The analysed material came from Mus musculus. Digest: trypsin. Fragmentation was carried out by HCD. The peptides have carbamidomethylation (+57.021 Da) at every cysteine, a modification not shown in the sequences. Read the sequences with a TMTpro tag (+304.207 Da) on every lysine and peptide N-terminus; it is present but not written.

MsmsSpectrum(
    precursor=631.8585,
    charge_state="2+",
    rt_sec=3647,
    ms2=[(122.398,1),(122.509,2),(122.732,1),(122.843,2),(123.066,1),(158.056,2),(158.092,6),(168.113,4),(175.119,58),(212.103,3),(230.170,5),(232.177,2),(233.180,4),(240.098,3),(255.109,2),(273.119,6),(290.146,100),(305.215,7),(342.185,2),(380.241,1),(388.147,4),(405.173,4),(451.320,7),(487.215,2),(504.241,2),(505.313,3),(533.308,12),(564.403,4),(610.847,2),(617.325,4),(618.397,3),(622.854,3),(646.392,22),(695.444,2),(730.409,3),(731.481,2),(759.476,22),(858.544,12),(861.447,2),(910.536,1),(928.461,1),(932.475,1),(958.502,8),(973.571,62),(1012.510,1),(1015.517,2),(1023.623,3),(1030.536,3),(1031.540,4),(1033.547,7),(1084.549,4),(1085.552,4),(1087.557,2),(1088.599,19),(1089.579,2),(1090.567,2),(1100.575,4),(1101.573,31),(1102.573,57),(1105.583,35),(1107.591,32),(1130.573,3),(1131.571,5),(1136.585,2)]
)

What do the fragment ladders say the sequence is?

In neutral form, the 2+ precursor at m/z 631.8585 has a mass of 1261.702 Da.

With water plus a proton (19.018) as the starting point, the y ladder from the C-terminus reads:
y1 175.119: +156.101 = R
y2 290.146: +115.027 = D
y3 405.173: +115.027 = D
y4 504.241: +99.068 = V
y5 617.325: +113.084 = L/I
y6 730.409: +113.084 = L/I
y7 861.447: +131.038 = M
Difference between MH+ and the last y ion: 401.26 = P with the terminal +304.21

From a start of one proton (1.007), the b ions read from the N-terminal end:
b2 533.308: +532.301 = a gap consistent with D + L/I, or E + V, or M + P, or N + N, after taking off the terminal +304.21
b3 646.392: +113.084 = L/I
b4 759.476: +113.084 = L/I
b5 858.544: +99.068 = V
b6 973.571: +115.027 = D
b7 1088.599: +115.028 = D
Whole peptide (MH+, less water) minus the last b ion: 156.10 = R

Calculated mass 1261.702 Da; matched peptide PMLLVDDR. The masses do not tell L from I, so that choice is not read from the ladders.

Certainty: confident
Peak assignments: 158.09 y1-NH3+ | 175.12 y1+ | 273.12 y2-NH3+ | 290.15 y2+ | 305.22 intact tag | 388.15 y3-NH3+ | 405.17 y3+ | 487.22 y4-NH3+ | 504.24 y4+ | 505.31 a2+ | 533.31 b2+ | 617.33 y5+ | 618.40 a3+ | 622.85 precursor-H2O++ | 646.39 b3+ | 730.41 y6+ | 731.48 a4+ | 759.48 b4+ | 858.54 b5+ | 861.45 y7+ | 973.57 b6+ | 1088.60 b7+